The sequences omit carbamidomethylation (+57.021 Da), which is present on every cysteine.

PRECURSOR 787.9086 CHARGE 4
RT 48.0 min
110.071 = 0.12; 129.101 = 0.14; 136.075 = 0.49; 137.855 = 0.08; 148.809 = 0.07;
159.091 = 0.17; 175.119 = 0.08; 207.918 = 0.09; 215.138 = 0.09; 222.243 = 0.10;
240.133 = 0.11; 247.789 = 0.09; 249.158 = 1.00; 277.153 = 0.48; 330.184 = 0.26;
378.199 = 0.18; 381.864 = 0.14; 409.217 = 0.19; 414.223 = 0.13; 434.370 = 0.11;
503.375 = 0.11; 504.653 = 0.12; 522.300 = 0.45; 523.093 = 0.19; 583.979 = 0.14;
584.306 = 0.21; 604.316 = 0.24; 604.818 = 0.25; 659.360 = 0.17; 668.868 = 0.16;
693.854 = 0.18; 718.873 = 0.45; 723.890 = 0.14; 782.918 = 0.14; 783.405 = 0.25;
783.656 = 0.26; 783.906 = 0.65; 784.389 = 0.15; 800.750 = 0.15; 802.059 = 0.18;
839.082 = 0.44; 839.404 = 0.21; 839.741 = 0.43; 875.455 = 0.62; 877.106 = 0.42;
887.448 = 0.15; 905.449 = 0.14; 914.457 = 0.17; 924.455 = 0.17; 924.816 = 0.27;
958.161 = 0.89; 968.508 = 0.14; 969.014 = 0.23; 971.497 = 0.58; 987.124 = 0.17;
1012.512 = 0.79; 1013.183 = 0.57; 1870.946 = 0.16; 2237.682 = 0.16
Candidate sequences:
  IYTLEEHDVLSVWVEKHVGSPAHLAYR (0.99)
Calculated monoisotopic mass: 3147.6142 Da
Mass error: -2.8 ppm
Intensity explained: 63%
Cleavages seen: 13 of 26
Protein: Acetyl-coenzyme A thioesterase (ACOT12, Q8WYK0)
Order not fixed by the main ion series: L4-E6, H7-L10, S11-V12, W13-K16, H17-V18, G19-S20, P21-A22, A25-Y26
Annotated peaks: 110.071 H immonium, 136.075 Y immonium, 159.091 W immonium, 175.119 y(1), 215.138 internal-TL, 249.158 a(2), 277.153 b(2), 330.184 y(5)^2, 378.199 b(3), 409.217 y(3), 414.223 y(7)^2, 522.300 y(4), 583.979 y(15)^3, 604.316 y(11)^2, 604.818 y(11)^2 13C, 659.360 y(5), 718.873 y(25)^4, 723.890 y(13)-18^2, 783.405 prec-18^4, 783.656 prec-17^4, 783.906 prec-17^4 13C, 784.389 b(13)-18^2, 800.750 y(21)^3, 875.455 y(15)^2, 958.161 y(25)^3, 968.508 y(17)^2, 969.014 y(17)^2 13C, 971.497 y(9), 1012.512 y(26)^3

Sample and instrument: Organism(s): Homo sapiens. Peptides were produced with trypsin as the protease. The peptide ions were fragmented by HCD.